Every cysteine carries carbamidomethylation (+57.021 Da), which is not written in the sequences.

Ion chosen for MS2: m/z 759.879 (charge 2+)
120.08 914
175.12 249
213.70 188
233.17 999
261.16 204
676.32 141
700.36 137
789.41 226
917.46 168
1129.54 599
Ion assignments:
120.08	imm. F
175.12	y1
233.17	a2
261.16	b2
676.32	y6
789.41	y7
917.46	y9
1129.54	y11
Assignment: FLEPDGALSEEGVR, probable, 90%
Modified residues: none
Chemical formula: C66H103N17O24
Bonds covered: 6 of 13
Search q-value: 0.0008
Residues the ladder does not order: F1-L2, P4-D5, G6-A7, S9-V13

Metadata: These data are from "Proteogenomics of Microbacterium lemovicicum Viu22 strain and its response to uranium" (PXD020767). Source organism: Microbacterium sp. LEw-1055. Recorded for this sample: strain: Viu22. Protease for the digest: trypsin. Data acquired on Q Exactive HF.